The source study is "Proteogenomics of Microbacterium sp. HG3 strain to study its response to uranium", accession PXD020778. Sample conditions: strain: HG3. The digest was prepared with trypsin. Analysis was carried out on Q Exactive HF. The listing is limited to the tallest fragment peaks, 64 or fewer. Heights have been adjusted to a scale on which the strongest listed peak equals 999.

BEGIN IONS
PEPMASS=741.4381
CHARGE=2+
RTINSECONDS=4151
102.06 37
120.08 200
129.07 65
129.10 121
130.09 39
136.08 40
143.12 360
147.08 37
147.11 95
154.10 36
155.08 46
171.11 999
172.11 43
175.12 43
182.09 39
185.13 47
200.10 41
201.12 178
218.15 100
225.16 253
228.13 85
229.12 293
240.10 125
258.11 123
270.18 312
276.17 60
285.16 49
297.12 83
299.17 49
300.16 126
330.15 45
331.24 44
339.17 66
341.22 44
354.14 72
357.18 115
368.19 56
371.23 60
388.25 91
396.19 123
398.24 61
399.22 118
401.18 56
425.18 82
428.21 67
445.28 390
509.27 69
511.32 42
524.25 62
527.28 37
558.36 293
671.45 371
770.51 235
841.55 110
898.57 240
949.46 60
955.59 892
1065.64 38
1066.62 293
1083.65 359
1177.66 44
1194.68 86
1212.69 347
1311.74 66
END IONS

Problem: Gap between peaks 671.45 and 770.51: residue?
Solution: The difference is 99.06, which corresponds to valine (V), residue mass 99.07.

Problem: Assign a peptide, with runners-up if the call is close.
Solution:
1. VAVEQGGAVLLGGLAK	very high, 99%

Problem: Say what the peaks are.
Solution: 102.06 = immonium E, 129.07 = GA internal, 129.10 = y1-H2O, 130.09 = y1-NH3, 143.12 = a2, 147.11 = y1, 171.11 = b2, 185.13 = LA internal, 201.12 = y2-NH3, 218.15 = y2, 228.13 = GAV internal, 229.12 = VE internal, 240.10 = EQ-H2O internal, 258.11 = EQ internal, 270.18 = b3, 285.16 = GGAV internal, 299.17 = GGLA internal, 300.16 = AVE internal, 331.24 = y3, 339.17 = VEQ-H2O internal, 341.22 = GAVL internal, 357.18 = VEQ internal, 371.23 = y4-NH3, 388.25 = y4, 399.22 = b4, 428.21 = AVEQ internal, 445.28 = y5, 509.27 = b5-H2O, 527.28 = b5, 558.36 = y6, 671.45 = y7, 770.51 = y8, 841.55 = y9, 898.57 = y10, 955.59 = y11, 1066.62 = y12-NH3, 1083.65 = y12, 1194.68 = y13-H2O, 1212.69 = y13

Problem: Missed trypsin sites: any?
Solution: None were missed.

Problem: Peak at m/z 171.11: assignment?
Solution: m/z: 171.11 | Ion: b2 | Description: the first 2 residues (VA), charge 1+